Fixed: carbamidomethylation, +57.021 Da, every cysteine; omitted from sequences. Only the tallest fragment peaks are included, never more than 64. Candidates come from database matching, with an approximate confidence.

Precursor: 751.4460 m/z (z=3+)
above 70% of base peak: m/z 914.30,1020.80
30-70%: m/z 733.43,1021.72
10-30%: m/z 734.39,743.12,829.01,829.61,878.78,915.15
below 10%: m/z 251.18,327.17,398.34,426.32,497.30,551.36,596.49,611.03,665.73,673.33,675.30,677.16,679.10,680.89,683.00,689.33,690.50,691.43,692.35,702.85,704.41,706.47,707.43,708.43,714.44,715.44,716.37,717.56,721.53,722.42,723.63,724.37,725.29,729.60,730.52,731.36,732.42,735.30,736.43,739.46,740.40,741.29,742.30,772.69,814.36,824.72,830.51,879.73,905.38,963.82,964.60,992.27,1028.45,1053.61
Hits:
1. LVGGVAVINVGAVTEVELKEKK 0.90
Modified residues: none | Chemical formula: C101H178N26O31 | Theoretical neutral mass: 2251.3151 Da | Intensity explained: 45% | Cleavages seen: 7 of 21 | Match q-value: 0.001 | Taxon: Borreliella burgdorferi | Residues whose order the peaks leave open: L1-V2, I8-N9, V10-K22
Annotated peaks: 327.17 is b4 | 426.32 is b5 | 497.30 is b6 | 596.49 is b7 | 691.43 is b8-H2O | 692.35 is b8-H2O 13C | 715.44 is y13++ | 829.01 is y15++ | 878.78 is y16++ | 914.30 is y17++ | 992.27 is y19++ | 1020.80 is y20++

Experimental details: Material from Borreliella burgdorferi was analysed. Sample conditions: run type: fraction series; strain: B31-5A4; material: cell lysate; medium: BSK-II medium; extract: glycerol gradient 10-40% fraction; fraction: fraction 5. Digestion protease: trypsin. Tandem mass spectra were obtained on LTQ Orbitrap Velos by means of CID fragmentation. Fragments were measured at unit resolution, so match them within 0.5 m/z.